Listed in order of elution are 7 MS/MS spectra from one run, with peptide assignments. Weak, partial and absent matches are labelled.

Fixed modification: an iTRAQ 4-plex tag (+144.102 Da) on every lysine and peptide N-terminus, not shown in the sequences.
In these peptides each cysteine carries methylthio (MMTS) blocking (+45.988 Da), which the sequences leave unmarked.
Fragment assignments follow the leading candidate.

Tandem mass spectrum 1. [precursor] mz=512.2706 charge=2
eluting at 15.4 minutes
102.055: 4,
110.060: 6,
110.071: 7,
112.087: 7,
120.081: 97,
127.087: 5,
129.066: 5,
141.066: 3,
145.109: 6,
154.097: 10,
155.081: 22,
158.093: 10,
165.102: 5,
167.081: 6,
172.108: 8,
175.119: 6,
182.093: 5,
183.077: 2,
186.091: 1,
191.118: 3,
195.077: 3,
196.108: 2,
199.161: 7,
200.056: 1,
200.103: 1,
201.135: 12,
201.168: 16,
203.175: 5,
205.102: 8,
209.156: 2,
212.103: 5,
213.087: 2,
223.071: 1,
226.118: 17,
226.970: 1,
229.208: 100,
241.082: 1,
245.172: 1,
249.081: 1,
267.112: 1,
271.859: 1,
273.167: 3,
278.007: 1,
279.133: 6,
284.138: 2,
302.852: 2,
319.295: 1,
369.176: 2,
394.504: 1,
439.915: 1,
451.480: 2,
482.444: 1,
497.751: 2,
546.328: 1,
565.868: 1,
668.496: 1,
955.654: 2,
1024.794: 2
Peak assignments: -
Shortlist: no reliable match

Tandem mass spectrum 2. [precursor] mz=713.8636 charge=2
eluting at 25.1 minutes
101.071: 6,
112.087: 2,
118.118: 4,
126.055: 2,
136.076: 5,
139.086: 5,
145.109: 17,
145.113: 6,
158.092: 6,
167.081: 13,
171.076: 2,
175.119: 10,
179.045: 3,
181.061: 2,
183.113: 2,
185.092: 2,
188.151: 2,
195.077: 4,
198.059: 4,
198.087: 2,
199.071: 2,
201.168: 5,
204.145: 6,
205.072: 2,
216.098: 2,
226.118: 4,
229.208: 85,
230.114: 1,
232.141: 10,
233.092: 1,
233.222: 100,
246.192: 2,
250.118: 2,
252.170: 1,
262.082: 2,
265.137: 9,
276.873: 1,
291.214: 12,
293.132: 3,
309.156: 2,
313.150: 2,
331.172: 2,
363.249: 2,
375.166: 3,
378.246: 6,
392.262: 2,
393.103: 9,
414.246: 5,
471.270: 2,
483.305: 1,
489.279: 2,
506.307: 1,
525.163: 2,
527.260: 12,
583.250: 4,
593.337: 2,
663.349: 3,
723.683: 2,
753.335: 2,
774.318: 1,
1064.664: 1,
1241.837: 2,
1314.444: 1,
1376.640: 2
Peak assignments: 291.214 y1+ +K, 378.246 y2+ +S, 506.307 y3+ +Q, 593.337 y4+ +S, 232.141 b1+ +S, 489.279 y3-NH3+, 414.246 b3-H3PO4+, 204.145 a1+, 101.071 immonium Q, 145.109 cleaved tag
Shortlist:
* SLS(ph)PPQSQSK, highly likely
Cleavages seen: 5 of 9
Order taken from the database: L2-Q6

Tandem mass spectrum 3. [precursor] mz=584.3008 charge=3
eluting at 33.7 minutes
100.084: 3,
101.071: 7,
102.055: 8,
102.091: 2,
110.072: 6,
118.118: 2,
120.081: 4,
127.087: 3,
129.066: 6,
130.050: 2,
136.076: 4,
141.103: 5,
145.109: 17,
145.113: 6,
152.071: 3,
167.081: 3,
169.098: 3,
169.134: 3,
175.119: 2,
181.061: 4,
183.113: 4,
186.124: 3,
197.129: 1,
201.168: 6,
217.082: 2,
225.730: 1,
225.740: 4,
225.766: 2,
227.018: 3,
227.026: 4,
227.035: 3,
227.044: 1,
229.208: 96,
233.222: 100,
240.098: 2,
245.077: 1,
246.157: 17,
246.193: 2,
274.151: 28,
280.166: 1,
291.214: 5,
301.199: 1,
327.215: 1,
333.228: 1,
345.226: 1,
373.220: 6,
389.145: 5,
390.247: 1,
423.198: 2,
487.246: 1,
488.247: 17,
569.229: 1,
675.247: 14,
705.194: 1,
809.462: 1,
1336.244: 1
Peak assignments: -
Shortlist: no peptide assigned

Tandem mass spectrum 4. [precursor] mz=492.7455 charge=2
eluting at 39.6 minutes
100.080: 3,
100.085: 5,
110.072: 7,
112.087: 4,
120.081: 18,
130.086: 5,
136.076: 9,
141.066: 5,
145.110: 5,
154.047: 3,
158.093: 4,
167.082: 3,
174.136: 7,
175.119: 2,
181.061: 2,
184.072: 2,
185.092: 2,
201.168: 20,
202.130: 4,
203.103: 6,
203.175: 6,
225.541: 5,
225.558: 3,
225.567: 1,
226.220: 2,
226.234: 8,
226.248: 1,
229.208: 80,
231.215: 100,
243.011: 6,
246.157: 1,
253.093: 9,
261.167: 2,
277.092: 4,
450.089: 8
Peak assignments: -
Shortlist: unidentified

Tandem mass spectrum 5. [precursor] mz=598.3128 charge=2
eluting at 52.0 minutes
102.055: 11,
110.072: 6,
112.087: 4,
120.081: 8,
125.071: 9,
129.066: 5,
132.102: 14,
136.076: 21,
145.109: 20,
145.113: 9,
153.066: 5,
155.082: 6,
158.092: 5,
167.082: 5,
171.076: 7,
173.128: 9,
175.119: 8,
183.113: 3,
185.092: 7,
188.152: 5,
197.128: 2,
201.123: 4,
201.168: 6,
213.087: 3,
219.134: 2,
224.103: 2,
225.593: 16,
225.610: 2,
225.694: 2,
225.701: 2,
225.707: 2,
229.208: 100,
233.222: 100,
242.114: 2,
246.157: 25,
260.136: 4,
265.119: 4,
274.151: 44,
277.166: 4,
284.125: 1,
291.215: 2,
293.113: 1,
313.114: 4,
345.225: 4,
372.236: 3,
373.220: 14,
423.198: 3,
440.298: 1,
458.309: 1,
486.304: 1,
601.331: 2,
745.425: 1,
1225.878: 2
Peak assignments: 132.102 y1+ +L, 219.134 y2+ +S, 274.151 b1+ +E, 373.220 b2+ +V, 486.304 b3+ +L, 601.331 b4+ +D, 201.123 y2-H2O+, 246.157 a1+, 345.225 a2+, 458.309 a3+, 102.055 immonium E, 145.109 cleaved tag
Shortlist:
* EVLDSTTSSL, more likely than not

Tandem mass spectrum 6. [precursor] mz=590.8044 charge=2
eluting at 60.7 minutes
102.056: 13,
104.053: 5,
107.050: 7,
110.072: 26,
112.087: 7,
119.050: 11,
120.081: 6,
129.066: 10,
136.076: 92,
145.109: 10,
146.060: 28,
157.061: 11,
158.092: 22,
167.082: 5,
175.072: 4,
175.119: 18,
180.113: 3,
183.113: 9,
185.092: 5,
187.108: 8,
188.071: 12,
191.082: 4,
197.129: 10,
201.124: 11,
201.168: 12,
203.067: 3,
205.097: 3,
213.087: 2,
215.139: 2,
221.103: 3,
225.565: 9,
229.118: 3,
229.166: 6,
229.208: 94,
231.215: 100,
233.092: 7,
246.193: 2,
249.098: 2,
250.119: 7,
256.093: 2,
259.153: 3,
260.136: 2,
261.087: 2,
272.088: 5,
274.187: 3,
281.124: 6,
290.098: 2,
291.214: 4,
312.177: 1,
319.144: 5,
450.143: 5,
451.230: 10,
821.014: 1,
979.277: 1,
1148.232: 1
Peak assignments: -
Shortlist: unknown

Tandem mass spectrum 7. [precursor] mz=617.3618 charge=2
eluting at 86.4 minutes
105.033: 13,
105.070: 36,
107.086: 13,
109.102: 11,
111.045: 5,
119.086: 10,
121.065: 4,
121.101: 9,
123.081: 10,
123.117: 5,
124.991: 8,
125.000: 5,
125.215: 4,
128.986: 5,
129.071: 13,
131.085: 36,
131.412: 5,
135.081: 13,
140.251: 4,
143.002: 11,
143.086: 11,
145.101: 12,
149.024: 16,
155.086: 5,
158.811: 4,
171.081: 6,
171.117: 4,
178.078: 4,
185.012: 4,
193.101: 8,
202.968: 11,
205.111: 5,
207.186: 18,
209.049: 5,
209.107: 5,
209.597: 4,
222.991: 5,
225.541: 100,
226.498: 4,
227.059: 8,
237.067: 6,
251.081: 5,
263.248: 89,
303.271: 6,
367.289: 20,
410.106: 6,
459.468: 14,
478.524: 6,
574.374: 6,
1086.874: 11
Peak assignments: 574.374 y4+
Shortlist:
* FDPRPVSK, less likely

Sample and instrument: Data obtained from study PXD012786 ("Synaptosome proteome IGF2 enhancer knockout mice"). Sample species: Mus musculus. Sample conditions: strain: 129S1 background; material: striatal synaptosomes; itraq channels: wild type and Igf2 enhancer knockout striatum pools. Proteolysis: trypsin. For these measurements the instrument was Q Exactive.